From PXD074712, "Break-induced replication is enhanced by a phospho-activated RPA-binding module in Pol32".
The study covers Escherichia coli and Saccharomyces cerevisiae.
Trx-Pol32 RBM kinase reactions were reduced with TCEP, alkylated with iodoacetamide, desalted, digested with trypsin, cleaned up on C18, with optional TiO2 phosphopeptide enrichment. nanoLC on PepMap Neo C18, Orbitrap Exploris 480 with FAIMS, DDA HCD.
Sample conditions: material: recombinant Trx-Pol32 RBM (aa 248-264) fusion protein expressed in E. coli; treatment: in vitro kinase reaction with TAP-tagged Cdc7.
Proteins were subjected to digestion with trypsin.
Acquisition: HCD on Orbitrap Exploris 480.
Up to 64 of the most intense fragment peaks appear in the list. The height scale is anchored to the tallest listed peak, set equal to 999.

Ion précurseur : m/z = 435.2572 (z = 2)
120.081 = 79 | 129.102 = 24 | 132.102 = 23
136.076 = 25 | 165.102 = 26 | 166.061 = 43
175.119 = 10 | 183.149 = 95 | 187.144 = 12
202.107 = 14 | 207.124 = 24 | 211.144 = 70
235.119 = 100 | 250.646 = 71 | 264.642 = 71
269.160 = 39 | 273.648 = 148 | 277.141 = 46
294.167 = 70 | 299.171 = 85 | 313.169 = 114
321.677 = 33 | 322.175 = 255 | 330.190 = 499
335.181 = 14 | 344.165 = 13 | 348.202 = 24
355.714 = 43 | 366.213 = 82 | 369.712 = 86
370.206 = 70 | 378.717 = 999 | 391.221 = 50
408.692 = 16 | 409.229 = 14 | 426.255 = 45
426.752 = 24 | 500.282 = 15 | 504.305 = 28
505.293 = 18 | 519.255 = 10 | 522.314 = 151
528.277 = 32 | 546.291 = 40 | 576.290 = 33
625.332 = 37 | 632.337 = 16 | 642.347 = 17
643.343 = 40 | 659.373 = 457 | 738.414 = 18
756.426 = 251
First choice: LPHRPHL
ID confidence: 0.99
Close rivals: none close
Modifications: none; Formula: C40H64N14O8; Theoretical neutral mass: 868.5032 Da; Mass error: -3.8 ppm; Bonds covered: 6 of 6; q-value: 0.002; Neutral mass: 868.500 Da; Peptide ends: one end was not made by the enzyme
Identified fragments:
- 132.102: y1
- 183.149: a2
- 207.124: internal-PH-CO
- 211.144: b2
- 235.119: internal-PH
- 269.160: y2
- 294.167: internal-HR
- 321.677: y5-NH3^2
- 330.190: y5^2
- 348.202: b3
- 366.213: y3
- 369.712: b6^2
- 370.206: y6-NH3^2
- 378.717: y6^2
- 391.221: internal-PHR
- 426.255: parent-H2O^2
- 504.305: b4
- 505.293: y4-NH3
- 522.314: y4
- 528.277: internal-HRPH
- 625.332: internal-PHRPH
- 642.347: y5-NH3
- 659.373: y5
- 738.414: b6
- 756.426: y6